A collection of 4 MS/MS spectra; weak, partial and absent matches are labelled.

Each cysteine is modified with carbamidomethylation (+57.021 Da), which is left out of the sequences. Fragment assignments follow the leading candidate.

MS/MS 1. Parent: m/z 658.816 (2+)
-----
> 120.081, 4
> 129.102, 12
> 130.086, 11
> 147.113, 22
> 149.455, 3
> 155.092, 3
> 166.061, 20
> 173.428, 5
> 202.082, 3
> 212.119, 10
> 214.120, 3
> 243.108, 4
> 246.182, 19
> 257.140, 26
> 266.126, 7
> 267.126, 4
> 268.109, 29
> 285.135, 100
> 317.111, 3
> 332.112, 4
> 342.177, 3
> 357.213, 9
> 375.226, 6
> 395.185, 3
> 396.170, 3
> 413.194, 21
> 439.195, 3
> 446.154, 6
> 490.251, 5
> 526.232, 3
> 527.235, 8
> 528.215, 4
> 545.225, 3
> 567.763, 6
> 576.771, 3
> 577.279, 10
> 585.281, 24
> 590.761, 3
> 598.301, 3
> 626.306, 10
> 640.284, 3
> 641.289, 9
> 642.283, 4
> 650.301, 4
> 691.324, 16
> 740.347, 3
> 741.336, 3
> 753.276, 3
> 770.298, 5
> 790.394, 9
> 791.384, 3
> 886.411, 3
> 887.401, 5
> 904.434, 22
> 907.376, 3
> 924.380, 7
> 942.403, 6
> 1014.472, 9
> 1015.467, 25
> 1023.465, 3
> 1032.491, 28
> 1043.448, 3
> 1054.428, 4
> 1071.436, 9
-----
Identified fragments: y1 +K at 147.113, y2 +V at 246.182, y3 +E at 375.226, y4 +D at 490.251, y5 +S at 577.279, y6 +N at 691.324, y7 +V at 790.394, y8 +N at 904.434, y9 +Q at 1032.491, y10^2+ +H at 585.281, b2 +FH at 285.135, b3 +Q at 413.194, b4 +N at 527.235, b5 +V at 626.306, b6 +N at 740.347, b8 +SD at 942.403, b9 +E at 1071.436, y1-18 at 129.102, y1-17 at 130.086, y3-18 at 357.213, y8-17 at 887.401, y9-18 at 1014.472, y9-17 at 1015.467, y10-17^2+ at 576.771, b2-18 at 267.126, b3-18 at 395.185, b3-17 at 396.170, b8-18 at 924.380, b9-17 at 1054.428, a2 at 257.140, a9 at 1043.448, parent-17^2+ at 650.301, int NS at 202.082, int NV at 214.120, int QN at 243.108, int HQ at 266.126, int NSD at 317.111, int SDE at 332.112, int QNV at 342.177, int NSDE at 446.154, imm F at 120.081
First choice: FHQNVNSDEVK (99%)

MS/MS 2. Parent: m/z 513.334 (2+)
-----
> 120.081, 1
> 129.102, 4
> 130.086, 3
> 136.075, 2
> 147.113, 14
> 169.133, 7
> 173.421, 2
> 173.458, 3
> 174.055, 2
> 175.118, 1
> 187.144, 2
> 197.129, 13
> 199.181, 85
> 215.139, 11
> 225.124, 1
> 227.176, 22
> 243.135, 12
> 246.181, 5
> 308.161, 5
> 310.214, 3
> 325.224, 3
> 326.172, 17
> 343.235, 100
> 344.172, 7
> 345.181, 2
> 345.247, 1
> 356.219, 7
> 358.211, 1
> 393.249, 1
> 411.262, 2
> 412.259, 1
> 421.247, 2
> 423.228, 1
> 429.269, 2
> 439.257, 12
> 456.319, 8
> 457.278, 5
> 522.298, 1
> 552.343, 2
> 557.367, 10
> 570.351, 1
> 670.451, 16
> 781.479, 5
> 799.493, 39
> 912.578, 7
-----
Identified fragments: y1 +K at 147.113, y2 +V at 246.181, y3 +P at 343.235, y4 +I at 456.319, y5 +T at 557.367, y6 +I at 670.451, y7 +E at 799.493, y8 +I at 912.578, b2 +II at 227.176, b3 +E at 356.219, b5 +IT at 570.351, y1-18 at 129.102, y1-17 at 130.086, y3-18 at 325.224, y7-18 at 781.479, b5-18 at 552.343, a2 at 199.181, int PV-28 at 169.133, int IT-28 at 187.144, int PV at 197.129, int IT at 215.139, int IE-18 at 225.124, int IE at 243.135, int IPV at 310.214, int TIPV at 411.262
First choice: IIEITIPVK (99%)

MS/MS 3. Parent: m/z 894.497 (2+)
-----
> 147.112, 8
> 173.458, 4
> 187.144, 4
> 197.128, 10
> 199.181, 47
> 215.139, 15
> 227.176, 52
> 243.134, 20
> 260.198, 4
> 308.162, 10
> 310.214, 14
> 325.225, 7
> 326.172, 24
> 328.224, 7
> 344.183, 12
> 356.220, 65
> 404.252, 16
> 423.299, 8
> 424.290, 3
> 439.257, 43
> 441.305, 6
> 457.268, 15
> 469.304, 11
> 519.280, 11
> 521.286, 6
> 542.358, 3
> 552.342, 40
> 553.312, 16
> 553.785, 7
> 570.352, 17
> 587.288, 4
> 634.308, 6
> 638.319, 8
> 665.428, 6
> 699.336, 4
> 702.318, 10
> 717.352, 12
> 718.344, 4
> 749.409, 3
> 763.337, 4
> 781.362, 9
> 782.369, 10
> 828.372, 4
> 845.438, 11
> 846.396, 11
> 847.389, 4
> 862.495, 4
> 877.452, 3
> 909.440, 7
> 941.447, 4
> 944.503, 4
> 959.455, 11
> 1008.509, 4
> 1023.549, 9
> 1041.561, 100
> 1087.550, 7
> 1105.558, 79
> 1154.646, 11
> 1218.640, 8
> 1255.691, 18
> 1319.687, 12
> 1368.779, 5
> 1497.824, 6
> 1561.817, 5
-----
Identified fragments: y1 +K at 147.112, y2 +I at 260.198, y4 +GS at 404.252, y5 +D at 519.280, y6 +D at 634.308, y8 +KM(ox) at 909.440, y9 +V at 1008.509, y10 +P at 1105.558, y11 +I at 1218.640, y12 +T at 1319.687, y14 +EI at 1561.817, b2 +II at 227.176, b3 +E at 356.220, b4 +I at 469.304, b5 +T at 570.352, y7-18 at 763.337, y8-64 at 845.438, y9-64 at 944.503, y10-64 at 1041.561, y10-18 at 1087.550, y11-64 at 1154.646, y12-64 at 1255.691, y13-64 at 1368.779, y14-64 at 1497.824, b5-18 at 552.342, b6-18 at 665.428, a2 at 199.181, a3 at 328.224, a4 at 441.305, a5 at 542.358, parent-64^2+ at 862.495, int IT-28 at 187.144, int PV at 197.128, int IT at 215.139, int IE at 243.134, int IPV at 310.214, int PVK at 325.225, int EIT-18 at 326.172, int EIT at 344.183, int IEIT at 457.268, int PVKM(ox)D at 587.288, int PVKM(ox)DD at 702.318
First choice: IIEITIPVKM(ox)DDGSIK (50%); else IIEITIPVKM(ox)DDGSLK (50%)
I/L variants: identical fragment masses.

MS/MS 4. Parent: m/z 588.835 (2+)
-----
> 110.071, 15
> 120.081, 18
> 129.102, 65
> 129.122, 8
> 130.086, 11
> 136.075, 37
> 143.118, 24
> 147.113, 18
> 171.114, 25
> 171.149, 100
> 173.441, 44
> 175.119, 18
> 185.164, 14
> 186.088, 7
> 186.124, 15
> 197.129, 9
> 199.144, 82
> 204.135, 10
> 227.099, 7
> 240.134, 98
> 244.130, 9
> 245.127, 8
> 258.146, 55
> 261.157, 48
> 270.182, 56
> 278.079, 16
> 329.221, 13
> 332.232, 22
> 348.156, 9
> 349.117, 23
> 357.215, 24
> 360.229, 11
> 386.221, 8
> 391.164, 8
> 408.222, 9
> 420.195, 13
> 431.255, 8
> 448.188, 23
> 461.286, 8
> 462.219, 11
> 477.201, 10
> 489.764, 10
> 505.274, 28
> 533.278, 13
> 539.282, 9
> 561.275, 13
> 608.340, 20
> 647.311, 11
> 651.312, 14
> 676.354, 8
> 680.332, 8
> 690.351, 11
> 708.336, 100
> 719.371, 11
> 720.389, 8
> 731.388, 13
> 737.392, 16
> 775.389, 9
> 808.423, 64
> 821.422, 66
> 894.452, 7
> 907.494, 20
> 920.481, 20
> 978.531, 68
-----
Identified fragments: y1 +K at 147.113, y2 +G at 204.135, y3 +K at 332.232, y5 +FE at 608.340, y6 +E at 737.392, y7 +A at 808.423, y8 +V at 907.494, y9 +A at 978.531, y9^2+ at 489.764, b2 +VV at 199.144, b3 +A at 270.182, y1-18 at 129.102, y1-17 at 130.086, y2-18 at 186.124, y6-18 at 719.371, a2 at 171.149, int AEF at 348.156, int AEFE at 477.201, imm F at 120.081
First choice: VVAVAEFEKGK (99%)

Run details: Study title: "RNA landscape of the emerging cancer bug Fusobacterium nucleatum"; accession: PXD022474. Source species: Fusobacterium nucleatum subsp. nucleatum ATCC 23726. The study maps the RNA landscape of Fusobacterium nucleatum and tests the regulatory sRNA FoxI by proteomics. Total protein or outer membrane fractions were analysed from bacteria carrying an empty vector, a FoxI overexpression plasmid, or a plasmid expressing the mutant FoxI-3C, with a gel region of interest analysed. Protein cleavage by trypsin. Recorded with HCD fragmentation (instrument: Orbitrap Fusion).